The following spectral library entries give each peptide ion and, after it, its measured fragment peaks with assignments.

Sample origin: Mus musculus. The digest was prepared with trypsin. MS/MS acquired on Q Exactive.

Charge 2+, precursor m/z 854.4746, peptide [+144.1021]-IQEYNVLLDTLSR
112.09 4 imm(R-NH3)
120.08 5
136.08 8 imm(Y)
145.11 63 intact tag
158.09 9 y1-NH3+
175.12 35 y1+
186.12 4 internal-NV-CO
187.14 4 internal-TL-CO
214.12 4 internal-NV
215.14 3 internal-TL
217.08 3 internal-DT
230.11 3 internal-QE-CO
230.20 20 a1+
240.10 6 internal-QE-H2O
244.09 3
245.12 17 y2-NH3+
258.11 8 internal-QE
258.19 29 b1+
262.15 9 y2+
278.11 11 internal-YN
291.21 6
312.15 9 internal-LDT-H2O
327.20 5 internal-NVL
330.17 7 internal-LDT
342.20 4 internal-LLD
358.21 5 y3-NH3+
358.26 3 a2+
375.23 6 y3+
377.18 6 internal-YNV
386.25 23 b2+
389.15 4 internal-EYN-H2O
403.16 3 internal-QEY-H2O
407.16 5 internal-EYN
415.24 3
421.17 5 internal-QEY
425.24 5
432.26 9
438.28 4
443.25 5 internal-LLDT
458.27 8 y4-H2O+
459.26 4 y4-NH3+
460.22 3
476.28 100 y4+
487.30 11 a3+
488.21 2
506.22 3 internal-EYNV
515.29 44 b3+
517.21 4
518.19 5
535.21 4 internal-QEYN
543.30 7
556.28 3
572.23 2
574.29 5 y5-NH3+
589.26 3
591.31 13 y5+
599.24 2
617.26 10
634.28 2
642.37 5
650.36 7 a4+
678.36 14 b4+
687.37 3 y6-NH3+
704.39 15 y6+
730.35 3
747.38 6
764.41 4 a5+
771.17 2
776.38 3
791.41 2
792.40 35 b5+
817.48 29 y7+
842.47 4
845.96 3 precursor-NH3++
846.46 4
863.47 3 a6+
874.45 4 b6-NH3+
891.47 22 b6+
916.55 15 y8+
926.53 3
987.53 2 b7-NH3+
1004.56 7 b7+
1013.56 5 y9-NH3+
1019.55 3
1030.59 27 y9+
1041.56 3
1175.64 2 y10-H2O+
1176.64 3 y10-NH3+
1193.65 32 y10+
1304.69 3 y11-H2O+
1305.69 4 y11-H2O+ isotope
1322.70 18 y11+
1415.72 2
1432.74 7 y12-H2O+
1433.73 16 y12-NH3+
1450.76 28 y12+
1529.79 2
1546.83 3
1563.84 23
1575.82 2
How sure: firm, 99%

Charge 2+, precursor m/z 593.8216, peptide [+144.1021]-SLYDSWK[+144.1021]
101.07 2
101.09 2
102.06 2
104.05 2
110.07 8
120.08 9
133.04 2
136.08 11 imm(Y)
144.10 2
145.11 35 intact tag
158.09 4
159.09 9 imm(W)
163.12 8
173.13 4
174.13 2
175.12 19
188.15 2
201.12 4
202.13 2
204.15 17 a1+
214.13 4
216.10 2
228.18 7
232.14 48 b1+
244.18 2
246.16 2
246.19 3
249.16 2 internal-LY-CO
272.17 2
274.15 2
277.15 2 internal-LY
279.10 4 internal-YD
279.11 2
285.01 3
288.20 3
289.13 3
290.21 2
291.21 92 y1+
301.20 3
308.17 2
313.21 2
317.23 9 a2+
327.21 4 b2-H2O+
345.23 25 b2+
348.12 3 internal-YDS-H2O
348.24 2
355.07 3
364.19 2
366.13 5 internal-YDS
374.18 9
378.25 2
402.21 2
420.22 2
430.28 2
432.18 3
432.28 2
436.20 2
460.27 4 y2-NH3+
462.25 2
477.29 41 y2+
479.21 2 internal-LYDS
480.29 17 a3+
503.22 5
508.29 14 b3+
525.32 2
546.32 7 y3-H2O+
548.23 2
562.32 2
563.33 4
564.33 100 y3+
584.27 2
584.82 6 precursor-H2O++
602.29 8
605.30 2 b4-H2O+
623.32 45 b4+
628.30 3
661.34 5 y4-H2O+
662.33 3 y4-NH3+
679.35 37 y4+
682.35 3 a5+
683.34 3
686.38 2
688.38 2
692.34 8 b5-H2O+
698.32 2
710.35 13 b5+
733.33 6
812.38 5
824.40 3 y5-H2O+
841.42 2
842.42 38 y5+
868.43 4
913.46 2
914.44 3
926.46 2
955.50 27 y6+
984.43 2
1024.53 10
1041.44 13
1042.54 79
How sure: firm, 99%